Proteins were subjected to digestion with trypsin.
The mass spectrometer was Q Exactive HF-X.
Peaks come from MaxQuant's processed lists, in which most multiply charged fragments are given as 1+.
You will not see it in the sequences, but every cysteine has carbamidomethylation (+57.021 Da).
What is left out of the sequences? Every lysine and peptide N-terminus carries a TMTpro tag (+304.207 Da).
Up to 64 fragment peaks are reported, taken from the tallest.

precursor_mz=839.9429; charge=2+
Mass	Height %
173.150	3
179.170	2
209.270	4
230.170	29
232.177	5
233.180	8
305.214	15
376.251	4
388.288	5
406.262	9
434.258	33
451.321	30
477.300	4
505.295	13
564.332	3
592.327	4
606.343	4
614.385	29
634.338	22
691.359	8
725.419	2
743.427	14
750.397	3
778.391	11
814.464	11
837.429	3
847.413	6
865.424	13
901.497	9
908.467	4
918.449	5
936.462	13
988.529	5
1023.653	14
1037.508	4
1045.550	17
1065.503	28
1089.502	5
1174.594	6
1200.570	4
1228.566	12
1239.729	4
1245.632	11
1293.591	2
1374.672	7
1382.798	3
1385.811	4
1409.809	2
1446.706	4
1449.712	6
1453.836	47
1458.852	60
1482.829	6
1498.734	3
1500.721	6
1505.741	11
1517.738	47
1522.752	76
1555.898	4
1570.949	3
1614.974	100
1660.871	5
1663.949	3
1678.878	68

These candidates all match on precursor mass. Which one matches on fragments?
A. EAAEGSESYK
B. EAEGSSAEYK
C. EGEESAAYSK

Candidate B. Count of matched b and y ions: 8 for A, 18 for B and 4 for C.

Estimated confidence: near certain, 99%
Peak labels: 305.214 intact tag, 406.262 a1, 434.258 b1, 451.321 y1, 477.300 a2, 505.295 b2, 606.343 a3, 614.385 y2, 634.338 b3, 691.359 b4, 725.419 y3-H2O, 743.427 y3, 750.397 a5, 778.391 b5, 814.464 y4, 837.429 a6, 847.413 b6-H2O, 865.424 b6, 901.497 y5, 908.467 a7, 918.449 b7-H2O, 936.462 b7, 988.529 y6, 1037.508 a8, 1045.550 y7, 1065.503 b8, 1174.594 y8, 1200.570 a9, 1228.566 b9, 1245.632 y9, 1678.878 precursor